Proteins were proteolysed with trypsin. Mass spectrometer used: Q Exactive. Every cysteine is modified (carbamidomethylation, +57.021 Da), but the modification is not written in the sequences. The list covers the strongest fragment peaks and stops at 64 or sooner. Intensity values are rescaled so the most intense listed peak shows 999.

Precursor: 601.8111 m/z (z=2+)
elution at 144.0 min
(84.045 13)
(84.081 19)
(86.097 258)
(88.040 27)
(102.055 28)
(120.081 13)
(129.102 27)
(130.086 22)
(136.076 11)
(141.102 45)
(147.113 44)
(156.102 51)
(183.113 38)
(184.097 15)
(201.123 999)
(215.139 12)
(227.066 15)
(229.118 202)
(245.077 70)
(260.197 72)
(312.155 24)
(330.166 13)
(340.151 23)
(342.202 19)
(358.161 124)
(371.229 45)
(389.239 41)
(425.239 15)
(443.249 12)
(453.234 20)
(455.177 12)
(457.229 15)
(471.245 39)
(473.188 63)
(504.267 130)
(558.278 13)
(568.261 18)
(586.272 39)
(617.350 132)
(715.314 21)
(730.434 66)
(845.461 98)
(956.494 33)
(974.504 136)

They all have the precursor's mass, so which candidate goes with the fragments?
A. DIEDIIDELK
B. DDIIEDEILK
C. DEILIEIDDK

A. The b and y ion matches total 12 for A, 5 for B and 5 for C.

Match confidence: confident
Assignments: 147.11: y1, 260.20: y2, 389.24: y3, 504.27: y4, 617.35: y5, 730.43: y6, 845.46: y7, 974.50: y8, 229.12: b2, 358.16: b3, 473.19: b4, 586.27: b5, 129.10: y1-H2O, 130.09: y1-NH3, 371.23: y3-H2O, 956.49: y8-H2O, 340.15: b3-H2O, 455.18: b4-H2O, 568.26: b5-H2O, 88.04: a1, 201.12: a2, 330.17: a3, 558.28: a5, 227.07: internal ED-H2O, 245.08: internal ED, 342.20: internal DII, 457.23: internal DIID, 471.25: internal IEDI, 84.05: immonium E-H2O, 84.08: immonium K-NH3, 86.10: immonium L/I, 102.06: immonium E